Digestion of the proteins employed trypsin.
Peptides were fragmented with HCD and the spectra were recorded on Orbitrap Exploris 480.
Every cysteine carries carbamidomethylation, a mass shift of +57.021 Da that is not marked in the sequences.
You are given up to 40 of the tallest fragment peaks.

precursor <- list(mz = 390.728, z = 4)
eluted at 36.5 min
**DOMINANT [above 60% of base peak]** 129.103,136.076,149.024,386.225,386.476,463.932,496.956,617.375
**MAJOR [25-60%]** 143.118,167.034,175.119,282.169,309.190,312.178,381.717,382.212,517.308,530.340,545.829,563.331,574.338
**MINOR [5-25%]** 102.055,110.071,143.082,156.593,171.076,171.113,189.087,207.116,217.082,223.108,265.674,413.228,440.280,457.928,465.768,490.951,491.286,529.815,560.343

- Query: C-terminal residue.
  Arginine, written R.

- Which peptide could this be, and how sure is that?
  AVSRIPRVPGGGTHR (confident)

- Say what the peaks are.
  110.071 is immonium H, 143.118 is a2, 156.593 is y2^2, 171.113 is b2, 175.119 is y1, 207.116 is y3^2, 312.178 is y2, 386.225 is prec-18^4, 386.476 is prec-18^4 isotope, 413.228 is y3, 440.280 is b8^2, 463.932 is y13^3, 496.956 is y14^3, 545.829 is b11^2, 574.338 is b12^2

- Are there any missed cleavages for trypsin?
  The number of missed sites is 2: after R4 and R7.

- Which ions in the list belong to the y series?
  y1, y2, y3, y13 and y14.

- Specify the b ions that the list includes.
  b2, b8, b11 and b12.